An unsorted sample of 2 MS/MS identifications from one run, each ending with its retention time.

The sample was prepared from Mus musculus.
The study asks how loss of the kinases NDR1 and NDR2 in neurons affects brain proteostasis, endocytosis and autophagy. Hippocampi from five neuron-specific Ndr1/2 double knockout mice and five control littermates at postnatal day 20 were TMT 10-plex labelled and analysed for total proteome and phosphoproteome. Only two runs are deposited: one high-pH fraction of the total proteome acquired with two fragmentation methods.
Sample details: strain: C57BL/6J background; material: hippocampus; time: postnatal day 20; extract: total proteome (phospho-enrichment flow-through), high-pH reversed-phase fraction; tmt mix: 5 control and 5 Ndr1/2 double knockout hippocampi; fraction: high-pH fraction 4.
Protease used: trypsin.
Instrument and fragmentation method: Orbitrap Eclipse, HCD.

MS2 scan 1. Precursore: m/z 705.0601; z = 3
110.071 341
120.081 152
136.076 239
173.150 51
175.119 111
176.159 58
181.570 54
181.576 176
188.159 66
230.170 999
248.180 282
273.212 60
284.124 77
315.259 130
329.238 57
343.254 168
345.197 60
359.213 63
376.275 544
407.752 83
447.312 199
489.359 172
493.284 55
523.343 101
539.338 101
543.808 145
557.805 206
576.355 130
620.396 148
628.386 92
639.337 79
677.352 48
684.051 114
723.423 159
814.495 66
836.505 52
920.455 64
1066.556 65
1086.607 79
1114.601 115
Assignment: [TMT6plex]-LRLSDGNEYLFQ[Deamidated]AK[TMT6plex] [99%]
What each peak is: 120.081 is imm F, 136.076 is imm Y, 230.170 is tag ion, 315.259 is a1+, 343.254 is b1+, 376.275 is y1+, 407.752 is b5++, 447.312 is y2+, 493.284 is b7++, 557.805 is b8++, 576.355 is y3+, 639.337 is b9++, 723.423 is y4+, 814.495 is b5+, 836.505 is y5+, 1086.607 is a8+, 1114.601 is b8+
RT (min): 101.1

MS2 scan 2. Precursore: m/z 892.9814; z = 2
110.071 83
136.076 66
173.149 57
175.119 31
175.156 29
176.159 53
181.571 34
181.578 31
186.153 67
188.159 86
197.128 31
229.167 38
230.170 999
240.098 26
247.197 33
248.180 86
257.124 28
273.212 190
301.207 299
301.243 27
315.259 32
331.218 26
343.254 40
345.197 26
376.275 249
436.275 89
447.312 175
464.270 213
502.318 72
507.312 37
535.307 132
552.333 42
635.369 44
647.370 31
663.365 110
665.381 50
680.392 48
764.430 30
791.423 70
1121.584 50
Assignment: [TMT6plex]-AYAQQLTDW[Dioxidation]AK[TMT6plex] [90%]
What each peak is: 136.076 is imm Y, 230.170 is tag ion, 257.124 is internal QQ, 273.212 is a1+, 301.207 is b1+, 376.275 is y1+, 436.275 is a2+, 447.312 is y2+, 464.270 is b2+, 507.312 is a3+, 535.307 is b3+, 635.369 is a4+, 647.370 is y3-H2O+, 663.365 is b4+, 665.381 is y3+, 791.423 is b5+
RT (min): 79.3